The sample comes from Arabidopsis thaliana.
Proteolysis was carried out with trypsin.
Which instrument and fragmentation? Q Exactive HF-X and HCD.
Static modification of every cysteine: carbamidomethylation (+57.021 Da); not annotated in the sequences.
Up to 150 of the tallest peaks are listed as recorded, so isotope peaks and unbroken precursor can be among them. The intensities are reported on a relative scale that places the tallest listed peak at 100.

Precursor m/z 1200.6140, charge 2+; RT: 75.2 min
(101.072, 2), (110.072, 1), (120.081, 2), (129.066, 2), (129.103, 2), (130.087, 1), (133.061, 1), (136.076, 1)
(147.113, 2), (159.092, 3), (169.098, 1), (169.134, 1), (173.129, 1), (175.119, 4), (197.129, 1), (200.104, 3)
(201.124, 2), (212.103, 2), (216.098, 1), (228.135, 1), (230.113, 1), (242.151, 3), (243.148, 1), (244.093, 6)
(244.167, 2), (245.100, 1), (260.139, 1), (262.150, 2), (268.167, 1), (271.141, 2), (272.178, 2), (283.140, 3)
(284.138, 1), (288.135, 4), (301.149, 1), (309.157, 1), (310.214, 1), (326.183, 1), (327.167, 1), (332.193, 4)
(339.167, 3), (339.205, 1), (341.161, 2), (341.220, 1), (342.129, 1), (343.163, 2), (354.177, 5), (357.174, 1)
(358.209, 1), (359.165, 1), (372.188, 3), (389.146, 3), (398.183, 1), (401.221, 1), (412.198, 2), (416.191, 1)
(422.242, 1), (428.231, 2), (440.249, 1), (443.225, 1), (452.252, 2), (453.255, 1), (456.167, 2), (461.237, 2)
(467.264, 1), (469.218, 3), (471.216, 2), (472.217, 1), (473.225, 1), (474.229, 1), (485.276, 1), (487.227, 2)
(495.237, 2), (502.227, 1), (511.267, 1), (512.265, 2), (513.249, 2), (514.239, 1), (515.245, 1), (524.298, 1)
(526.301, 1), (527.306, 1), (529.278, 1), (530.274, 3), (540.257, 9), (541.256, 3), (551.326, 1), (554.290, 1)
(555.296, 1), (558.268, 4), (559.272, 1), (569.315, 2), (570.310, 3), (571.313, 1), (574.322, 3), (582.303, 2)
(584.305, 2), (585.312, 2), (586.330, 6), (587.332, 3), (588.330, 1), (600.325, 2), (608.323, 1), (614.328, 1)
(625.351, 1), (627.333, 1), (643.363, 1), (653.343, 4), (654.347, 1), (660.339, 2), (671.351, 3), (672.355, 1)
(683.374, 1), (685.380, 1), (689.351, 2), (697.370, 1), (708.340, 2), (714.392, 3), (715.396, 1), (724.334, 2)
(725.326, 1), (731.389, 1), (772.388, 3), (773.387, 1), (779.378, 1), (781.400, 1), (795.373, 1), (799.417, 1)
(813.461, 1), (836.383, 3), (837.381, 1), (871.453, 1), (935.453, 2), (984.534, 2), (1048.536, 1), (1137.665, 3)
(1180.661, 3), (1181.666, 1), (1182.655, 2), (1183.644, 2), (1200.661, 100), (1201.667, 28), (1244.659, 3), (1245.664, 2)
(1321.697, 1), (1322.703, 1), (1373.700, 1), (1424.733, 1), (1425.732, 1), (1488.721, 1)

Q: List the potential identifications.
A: AAGATWIQLDEPVLVM[+15.9949]DLEGQK
Confidence in the match: high, 99%
Also possible: none

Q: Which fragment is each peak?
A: 147.11 -> y1 +K | 332.19 -> y3 +GQ | 461.24 -> y4 +E | 574.32 -> y5 +L | 689.35 -> y6 +D | 836.38 -> y7 +M[+15.9949] | 935.45 -> y8 +V | 1048.54 -> y9 +L | 1244.66 -> y11 +PV | 1373.70 -> y12 +E | 1488.72 -> y13 +D | 200.10 -> b3 +AAG | 271.14 -> b4 +A | 372.19 -> b5 +T | 558.27 -> b6 +W | 671.35 -> b7 +I | 799.42 -> b8 +Q | 129.10 -> y1-18 | 130.09 -> y1-17 | 443.23 -> y4-18 | 772.39 -> y7-64 | 871.45 -> y8-64 | 984.53 -> y9-64 | 1180.66 -> y11-64 | 1424.73 -> y13-64 | 354.18 -> b5-18 | 540.26 -> b6-18 | 653.34 -> b7-18 | 781.40 -> b8-18 | 243.15 -> a4 | 530.27 -> a6 | 212.10 -> internal GAT-18 | 230.11 -> internal GAT | 301.15 -> internal AGAT | 310.21 -> internal PVL | 342.13 -> internal DEP | 357.17 -> internal QLD | 401.22 -> internal TWI | 416.19 -> internal GATW | 428.23 -> internal WIQ | 529.28 -> internal TWIQ | 101.07 -> imm(Q) | 159.09 -> imm(W) | 541.26 -> b6-18 iso1 | 559.27 -> b6 iso1 | 654.35 -> b7-18 iso1 | 672.36 -> b7 iso1 | 773.39 -> y7-64 iso1 | 837.38 -> y7 iso1 | 1181.67 -> y11-64 iso1 | 1245.66 -> y11 iso1 | 1425.73 -> y13-64 iso1

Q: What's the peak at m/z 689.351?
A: The signal at m/z 689.351 corresponds to y6, namely the last 6 residues (DLEGQK), charge 1+.